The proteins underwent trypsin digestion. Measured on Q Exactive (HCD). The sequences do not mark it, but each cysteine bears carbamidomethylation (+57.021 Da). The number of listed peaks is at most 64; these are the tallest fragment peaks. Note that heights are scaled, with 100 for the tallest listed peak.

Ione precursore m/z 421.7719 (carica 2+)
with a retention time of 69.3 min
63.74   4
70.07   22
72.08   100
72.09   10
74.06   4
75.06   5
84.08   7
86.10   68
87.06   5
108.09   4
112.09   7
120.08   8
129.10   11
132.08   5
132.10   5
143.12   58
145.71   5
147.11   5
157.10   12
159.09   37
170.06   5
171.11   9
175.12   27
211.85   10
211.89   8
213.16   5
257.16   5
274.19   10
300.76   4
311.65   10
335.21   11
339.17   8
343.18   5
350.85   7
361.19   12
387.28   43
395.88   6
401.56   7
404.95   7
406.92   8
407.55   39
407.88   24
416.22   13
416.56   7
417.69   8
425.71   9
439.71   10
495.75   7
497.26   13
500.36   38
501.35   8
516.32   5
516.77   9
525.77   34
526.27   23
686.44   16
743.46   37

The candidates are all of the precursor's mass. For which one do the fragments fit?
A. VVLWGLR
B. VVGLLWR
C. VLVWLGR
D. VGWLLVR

Best fit: D
Matched b and y ion counts: 2 for A, 2 for B, 3 for C and 8 for D.

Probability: 99%
Peaks accounted for:
ion	m/z
V immonium	72.08
L/I immonium	86.10
R-NH3 immonium	112.09
a2	129.10
b2	157.10
W immonium	159.09
y1	175.12
internal LV	213.16
y2-NH3	257.16
y2	274.19
y5-NH3++	335.21
b3	343.18
y3	387.28
y4	500.36
y5	686.44
y6	743.46